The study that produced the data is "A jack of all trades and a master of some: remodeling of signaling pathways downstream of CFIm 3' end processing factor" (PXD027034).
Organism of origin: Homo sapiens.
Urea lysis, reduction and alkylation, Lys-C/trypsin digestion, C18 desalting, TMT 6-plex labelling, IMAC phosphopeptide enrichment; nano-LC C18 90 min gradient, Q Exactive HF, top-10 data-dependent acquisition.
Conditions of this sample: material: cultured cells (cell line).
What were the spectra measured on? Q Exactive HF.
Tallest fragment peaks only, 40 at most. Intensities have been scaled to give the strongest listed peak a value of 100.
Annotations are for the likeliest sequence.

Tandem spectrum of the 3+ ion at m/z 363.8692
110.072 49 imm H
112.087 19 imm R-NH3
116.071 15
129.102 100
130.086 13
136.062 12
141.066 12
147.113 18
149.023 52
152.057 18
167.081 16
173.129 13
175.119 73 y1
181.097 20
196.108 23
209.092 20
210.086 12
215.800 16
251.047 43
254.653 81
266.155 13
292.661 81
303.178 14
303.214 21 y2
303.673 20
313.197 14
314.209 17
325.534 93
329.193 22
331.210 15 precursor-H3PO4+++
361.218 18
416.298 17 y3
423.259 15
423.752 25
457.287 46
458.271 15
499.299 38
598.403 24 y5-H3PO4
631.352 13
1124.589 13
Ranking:
* KQHS(+79.97)LLKR | almost certain, 99%
Modifications: phosphorylation on S4
Molecular formula: C44H81N16O14P
Calculated mass: 1088.5856 Da
Protein: Small ribosomal subunit protein uS19 (RPS15, P62841)
Observed mass: 1088.586 Da
Residues whose order the peaks leave open: K1-L5